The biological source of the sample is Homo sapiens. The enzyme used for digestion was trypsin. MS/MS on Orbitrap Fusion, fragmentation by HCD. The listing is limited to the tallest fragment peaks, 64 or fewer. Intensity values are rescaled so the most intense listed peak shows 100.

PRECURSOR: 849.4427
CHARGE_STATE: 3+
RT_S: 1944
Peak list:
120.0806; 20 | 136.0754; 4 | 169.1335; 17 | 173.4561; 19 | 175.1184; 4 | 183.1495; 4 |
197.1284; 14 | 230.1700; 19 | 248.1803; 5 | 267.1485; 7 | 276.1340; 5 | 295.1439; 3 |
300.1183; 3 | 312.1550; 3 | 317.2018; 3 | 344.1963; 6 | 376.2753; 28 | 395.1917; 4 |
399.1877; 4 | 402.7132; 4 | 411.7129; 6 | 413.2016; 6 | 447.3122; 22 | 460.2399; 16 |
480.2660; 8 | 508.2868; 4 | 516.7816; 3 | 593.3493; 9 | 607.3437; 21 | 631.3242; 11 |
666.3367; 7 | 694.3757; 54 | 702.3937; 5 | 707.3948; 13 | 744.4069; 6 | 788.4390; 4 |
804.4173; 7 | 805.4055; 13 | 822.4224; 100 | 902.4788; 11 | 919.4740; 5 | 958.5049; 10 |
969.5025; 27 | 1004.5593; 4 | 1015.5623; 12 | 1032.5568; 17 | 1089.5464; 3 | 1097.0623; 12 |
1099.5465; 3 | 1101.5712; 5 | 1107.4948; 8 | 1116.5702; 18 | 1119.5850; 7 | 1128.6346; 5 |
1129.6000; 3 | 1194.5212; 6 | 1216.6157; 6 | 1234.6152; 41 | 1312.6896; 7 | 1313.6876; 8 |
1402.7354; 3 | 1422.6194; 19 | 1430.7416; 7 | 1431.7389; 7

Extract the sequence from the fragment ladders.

Given a precursor m/z of 849.4427 and a charge of 3+, the neutral mass equals 2545.306 Da.

In the y series, reading runs from the C-terminus and begins at water plus a proton (19.018):
y1 376.2753: +357.2575 = K(+229.16)
y2 447.3122: +71.0369 = A
y3 607.3437: +160.0315 = C(+57.02)
y4 694.3757: +87.0320 = S
y6 969.5025: +275.1268 = a gap consistent with F + Q
y7 1116.5702: +147.0677 = F
y9 1312.6896: +196.1194 = a gap consistent with P + V
How far from the last y ion to MH+? 1233.62 = a gap, left open

b fragments, read from the N-terminus, starting with one proton (1.007):
b1 317.2018: +316.1945 = S with the terminal +229.16
b2 480.2660: +163.0642 = Y
b3 593.3493: +113.0833 = L/I
b4 707.3948: +114.0455 = N
b5 822.4224: +115.0276 = D
b6 919.4740: +97.0516 = P
b7 1032.5568: +113.0828 = L/I
b8 1119.5850: +87.0282 = S
b9 1234.6152: +115.0302 = D
b11 1430.7416: +196.1264 = a gap consistent with P + V

The steps fix (+229.16)-SYLNDPLSD[196.1264 Da]F[275.1268 Da]SC(+57.02)AK(+229.16), where a mass stands for residues that they leave open. Each L may be isoleucine.

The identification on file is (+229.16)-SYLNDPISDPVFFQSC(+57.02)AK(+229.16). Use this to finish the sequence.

196.1264 = PV (calculated 196.121)
275.1268 = FQ (calculated 275.127)
The whole peptide comes to 2545.293 Da, against 2545.306 measured.

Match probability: 98%
Fragment assignments: 376.2753 is y1, 447.3122 is y2, 607.3437 is y3, 694.3757 is y4, 969.5025 is y6, 1116.5702 is y7, 1312.6896 is y9, 317.2018 is b1, 480.2660 is b2, 593.3493 is b3, 707.3948 is b4, 822.4224 is b5, 919.4740 is b6, 1032.5568 is b7, 1119.5850 is b8, 1234.6152 is b9, 1430.7416 is b11, 402.7132 is y5-18^2, 1099.5465 is y7-17, 1101.5712 is b8-18, 1216.6157 is b9-18, 1004.5593 is a7, 1402.7354 is a11, 169.1335 is internal-PV-28, 197.1284 is internal-PV, 267.1485 is internal-FF-28, 276.1340 is internal-FQ, 295.1439 is internal-FF, 300.1183 is internal-SDP, 312.1550 is internal-DPV, 344.1963 is internal-PVF, 399.1877 is internal-SDPV, 413.2016 is internal-DPIS, 120.0806 is imm(F), 136.0754 is imm(Y), 230.1700 is cleaved tag, 1313.6876 is y9+i, 1431.7389 is b11+i